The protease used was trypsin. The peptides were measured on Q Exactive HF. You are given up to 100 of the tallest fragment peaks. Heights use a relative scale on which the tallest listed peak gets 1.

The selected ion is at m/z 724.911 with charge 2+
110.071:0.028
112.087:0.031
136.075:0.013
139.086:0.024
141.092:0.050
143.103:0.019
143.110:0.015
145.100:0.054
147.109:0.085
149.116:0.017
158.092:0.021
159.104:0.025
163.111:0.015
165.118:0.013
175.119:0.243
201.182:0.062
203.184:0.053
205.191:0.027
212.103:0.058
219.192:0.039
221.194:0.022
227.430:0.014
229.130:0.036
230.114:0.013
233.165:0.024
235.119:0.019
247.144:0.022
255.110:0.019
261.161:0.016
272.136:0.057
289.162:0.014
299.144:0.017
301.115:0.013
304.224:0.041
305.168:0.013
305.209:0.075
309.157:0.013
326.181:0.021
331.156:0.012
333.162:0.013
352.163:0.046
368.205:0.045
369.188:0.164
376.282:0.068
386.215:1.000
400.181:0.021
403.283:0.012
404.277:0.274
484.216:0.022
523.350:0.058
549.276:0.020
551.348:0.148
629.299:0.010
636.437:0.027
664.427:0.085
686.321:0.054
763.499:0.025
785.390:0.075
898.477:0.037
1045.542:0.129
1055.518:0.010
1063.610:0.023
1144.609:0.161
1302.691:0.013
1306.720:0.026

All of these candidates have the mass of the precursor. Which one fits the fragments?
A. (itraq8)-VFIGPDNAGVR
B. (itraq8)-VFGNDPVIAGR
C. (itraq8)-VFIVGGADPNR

C, that is, (itraq8)-VFIVGGADPNR. For the b and y ions, the match counts are 7 for A, 5 for B and 13 for C.

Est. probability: 99%
Fragment assignments:
| m/z | ion |
|---|---|
| 112.087 | imm R-NH3 |
| 158.092 | y1-NH3 |
| 175.119 | y1 |
| 212.103 | int. PN |
| 233.165 | int. FI-CO |
| 261.161 | int. FI |
| 272.136 | y2-NH3 |
| 289.162 | y2 |
| 301.115 | int. GGAD |
| 368.205 | y3-H2O |
| 369.188 | y3-NH3 |
| 376.282 | a1 |
| 386.215 | y3 |
| 404.277 | b1 |
| 484.216 | y4-NH3 |
| 523.350 | a2 |
| 551.348 | b2 |
| 629.299 | y6 |
| 636.437 | a3 |
| 664.427 | b3 |
| 686.321 | y7 |
| 763.499 | b4 |
| 785.390 | y8 |
| 898.477 | y9 |
| 1045.542 | y10 |
| 1063.610 | b8 |